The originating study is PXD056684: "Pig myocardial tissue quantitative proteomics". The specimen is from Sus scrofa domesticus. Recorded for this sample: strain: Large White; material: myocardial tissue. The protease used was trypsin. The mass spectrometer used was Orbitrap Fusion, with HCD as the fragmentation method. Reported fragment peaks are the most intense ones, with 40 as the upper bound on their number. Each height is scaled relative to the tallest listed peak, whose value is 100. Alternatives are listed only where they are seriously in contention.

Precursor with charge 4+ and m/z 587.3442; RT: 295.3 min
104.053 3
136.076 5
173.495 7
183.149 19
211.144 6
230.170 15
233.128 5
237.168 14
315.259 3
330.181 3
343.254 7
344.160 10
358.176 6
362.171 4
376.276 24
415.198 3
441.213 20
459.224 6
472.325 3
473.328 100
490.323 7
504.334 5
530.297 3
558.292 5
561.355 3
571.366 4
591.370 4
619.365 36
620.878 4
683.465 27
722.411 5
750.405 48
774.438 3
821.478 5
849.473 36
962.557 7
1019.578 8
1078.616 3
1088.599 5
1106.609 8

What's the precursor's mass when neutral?
From (m/z − 1.00728) × 4 we get 2345.348 Da.

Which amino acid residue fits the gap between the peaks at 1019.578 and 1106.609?
It works out to 87.031, which fits serine (S) (residue mass 87.032).

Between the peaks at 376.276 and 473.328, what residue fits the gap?
The step is 97.052; proline (P) has residue mass 97.053 and matches it.

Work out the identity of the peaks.
473.328 is y2, 750.405 is b4, 619.365 is b3, 849.473 is b5, 683.465 is y4, 376.276 is y1, 183.149 is int(PL-CO), 230.170 is intact tag, 237.168 is y2^2+, 344.160 is int(PYT-H2O), 1106.609 is b8, 1019.578 is b7, 962.557 is b6, 490.323 is b2, 343.254 is b1, 459.224 is int(PPYT), 358.176 is int(PPY), 211.144 is int(PL), 821.478 is a5, 722.411 is a4, 1088.599 is b8-H2O, 558.292 is int(PPYTV), 136.076 is imm. Y, 620.878 is y9^2+, 591.370 is a3, 362.171 is int(PYT), 1078.616 is a8, 315.259 is a1, 104.053 is imm. M

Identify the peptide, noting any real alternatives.
(tmt)-LFEMVLGSPPYTVPLPK(tmt)
Confidence: confident
Lower-ranked matches: n/a

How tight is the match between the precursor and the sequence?
Calculated m/z: 587.3441; error: +0.1 ppm.